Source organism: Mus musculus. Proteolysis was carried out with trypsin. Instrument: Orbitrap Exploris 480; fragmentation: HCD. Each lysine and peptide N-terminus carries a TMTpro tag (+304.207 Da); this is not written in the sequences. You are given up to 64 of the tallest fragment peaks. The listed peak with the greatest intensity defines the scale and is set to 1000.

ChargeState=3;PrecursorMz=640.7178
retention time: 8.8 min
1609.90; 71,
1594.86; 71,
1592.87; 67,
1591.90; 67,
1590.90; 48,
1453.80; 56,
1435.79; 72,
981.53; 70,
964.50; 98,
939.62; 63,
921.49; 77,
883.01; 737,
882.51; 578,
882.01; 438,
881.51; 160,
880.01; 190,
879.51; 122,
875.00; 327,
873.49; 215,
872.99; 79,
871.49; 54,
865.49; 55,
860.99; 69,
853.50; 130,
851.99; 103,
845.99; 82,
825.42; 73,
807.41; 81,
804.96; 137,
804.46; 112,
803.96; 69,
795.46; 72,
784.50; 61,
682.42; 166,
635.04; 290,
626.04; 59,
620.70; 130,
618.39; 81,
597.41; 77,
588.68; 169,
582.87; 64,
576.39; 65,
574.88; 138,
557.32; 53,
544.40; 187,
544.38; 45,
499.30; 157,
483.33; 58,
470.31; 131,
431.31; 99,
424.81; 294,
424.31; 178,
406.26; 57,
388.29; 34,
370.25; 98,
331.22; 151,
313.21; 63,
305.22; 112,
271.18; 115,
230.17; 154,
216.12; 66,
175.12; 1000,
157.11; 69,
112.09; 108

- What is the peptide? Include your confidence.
  TTKPQAQPERR - 0.99

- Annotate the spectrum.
  y1 175.12, prec-NH3 3+ 635.04, b7 2+ 682.42, y2 331.22, b3 2+ 470.31, whole tag 305.22, Imm-R-NH3 112.09, y8-NH3 964.50, b6 2+ 618.39, b9 2+ 795.46, y8 981.53, y1-H2O 157.11, b5 2+ 582.87, b3 939.62, y2-H2O 313.21, b1 406.26, y4 557.32

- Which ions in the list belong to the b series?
  b1, b3, b5, b6, b7 and b9.

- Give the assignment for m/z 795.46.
  At m/z 795.46 the ion is b9 2+, which denotes the first 9 residues (TTKPQAQPE), charge 2+.

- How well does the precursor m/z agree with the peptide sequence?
  The error is +6.1 ppm, given a calculated m/z of 640.7139.

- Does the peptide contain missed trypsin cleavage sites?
  1 missed, following R10.